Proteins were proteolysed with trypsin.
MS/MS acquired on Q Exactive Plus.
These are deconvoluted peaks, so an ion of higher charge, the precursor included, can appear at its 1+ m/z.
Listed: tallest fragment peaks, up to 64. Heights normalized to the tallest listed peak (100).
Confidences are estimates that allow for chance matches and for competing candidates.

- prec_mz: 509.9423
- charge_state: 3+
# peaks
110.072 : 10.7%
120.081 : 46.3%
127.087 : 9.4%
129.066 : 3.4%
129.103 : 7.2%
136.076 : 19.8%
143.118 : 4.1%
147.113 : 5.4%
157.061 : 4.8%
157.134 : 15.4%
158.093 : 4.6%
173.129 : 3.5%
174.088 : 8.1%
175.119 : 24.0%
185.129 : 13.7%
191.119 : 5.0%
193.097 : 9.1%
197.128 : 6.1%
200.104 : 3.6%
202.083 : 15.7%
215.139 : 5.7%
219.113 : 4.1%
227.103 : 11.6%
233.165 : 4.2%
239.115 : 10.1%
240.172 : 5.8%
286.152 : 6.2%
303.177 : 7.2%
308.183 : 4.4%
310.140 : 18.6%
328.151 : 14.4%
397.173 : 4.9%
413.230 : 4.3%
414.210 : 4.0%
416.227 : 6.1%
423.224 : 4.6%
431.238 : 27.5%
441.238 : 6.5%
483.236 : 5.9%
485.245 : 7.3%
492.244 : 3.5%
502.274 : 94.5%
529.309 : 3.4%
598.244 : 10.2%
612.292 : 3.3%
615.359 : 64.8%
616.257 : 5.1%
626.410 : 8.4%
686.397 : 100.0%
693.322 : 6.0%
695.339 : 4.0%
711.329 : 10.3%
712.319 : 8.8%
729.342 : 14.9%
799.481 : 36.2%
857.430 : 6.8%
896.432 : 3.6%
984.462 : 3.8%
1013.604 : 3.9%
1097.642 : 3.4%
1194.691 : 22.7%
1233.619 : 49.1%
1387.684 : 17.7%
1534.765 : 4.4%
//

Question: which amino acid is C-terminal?
R, that is, arginine.

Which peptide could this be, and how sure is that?
NSSPETLLALAQQR (0.99)

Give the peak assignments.
686.40 -> y6; 502.27 -> y4; 615.36 -> y5; 799.48 -> y7; 431.24 -> y3; 175.12 -> y1; 310.14 -> internal-PET-H2O; 202.08 -> b2; 157.13 -> internal-LA-CO; 729.34 -> b7; 328.15 -> internal-PET; 185.13 -> internal-LA; 227.10 -> internal-PE; 711.33 -> b7-H2O; 598.24 -> b6-H2O; 712.32 -> b7-NH3; 174.09 -> a2; 485.25 -> y4-NH3; 303.18 -> y2; 441.24 -> internal-PETL; 286.15 -> y2-NH3; 197.13 -> internal-TL-H2O; 215.14 -> internal-TL; 616.26 -> b6; 158.09 -> y1-NH3; 308.18 -> y5++; 414.21 -> y3-NH3; 1013.60 -> y9; 200.10 -> internal-AQ; 896.43 -> b9-NH3

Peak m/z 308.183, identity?
The signal at m/z 308.183 corresponds to y5++, namely the last 5 residues (LAQQR), charge 2+.

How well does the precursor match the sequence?
By calculation the m/z is 509.9424, which means an error of -0.1 ppm.